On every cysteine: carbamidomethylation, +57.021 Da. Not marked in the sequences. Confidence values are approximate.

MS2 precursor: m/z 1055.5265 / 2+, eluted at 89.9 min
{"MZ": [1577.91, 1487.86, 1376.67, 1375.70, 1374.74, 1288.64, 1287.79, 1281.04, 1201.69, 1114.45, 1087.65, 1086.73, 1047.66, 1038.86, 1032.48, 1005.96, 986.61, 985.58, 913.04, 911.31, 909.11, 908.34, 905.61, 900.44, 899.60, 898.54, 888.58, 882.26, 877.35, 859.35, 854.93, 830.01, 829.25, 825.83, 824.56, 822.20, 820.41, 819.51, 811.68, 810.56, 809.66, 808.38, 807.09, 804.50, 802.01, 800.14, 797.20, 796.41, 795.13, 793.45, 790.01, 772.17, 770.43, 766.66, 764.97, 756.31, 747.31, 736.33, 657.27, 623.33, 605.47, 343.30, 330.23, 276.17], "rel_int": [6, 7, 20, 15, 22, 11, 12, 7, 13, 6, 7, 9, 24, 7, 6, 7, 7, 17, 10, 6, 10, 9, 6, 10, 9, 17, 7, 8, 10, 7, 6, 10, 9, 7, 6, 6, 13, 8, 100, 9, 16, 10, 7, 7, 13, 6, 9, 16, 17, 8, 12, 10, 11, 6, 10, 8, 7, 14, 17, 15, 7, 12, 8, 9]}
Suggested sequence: FQFAEISSNTSQLGGAEPVK, 99%
PTMs: none; Monoisotopic mass: 2109.0378 Da; Mass error: +0.3 ppm; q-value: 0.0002; Source protein: HMG box transcription factor BBX (BBX, Q8WY36); Location: 271-290; Organism: Homo sapiens; Precursor neutral mass: 2109.038 Da; Peptide ends: one end was not made by the enzyme; Order not fixed by the main ion series: F1-Q2, F3-E5, S8-N9, G14-E17, P18-K20
Ions assigned: 276.17 b2, 343.30 y3, 623.33 b5, 657.27 y7, 736.33 b6, 770.43 y8, 800.14 y16-H2O²⁺, 898.54 y9, 899.60 y9 M+1, 909.11 y18-H2O²⁺, 985.58 y10, 986.61 y10 M+1, 1086.73 y11, 1087.65 y11 M+1, 1287.79 y13, 1288.64 y13 M+1, 1374.74 y14, 1375.70 y14 M+1, 1487.86 y15

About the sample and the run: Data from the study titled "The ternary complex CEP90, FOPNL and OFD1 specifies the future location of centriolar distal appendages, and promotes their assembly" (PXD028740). This one is from Homo sapiens. Experimental condition: strain: HEK293 Flp-In T-REx; material: centrosome-nucleus complexes; extract: streptavidin pull-down (BioID). Proteins were proteolysed with trypsin. The spectra come from Orbitrap Fusion, and fragmentation was by CID. Expect fragment mass errors of up to 0.5 m/z.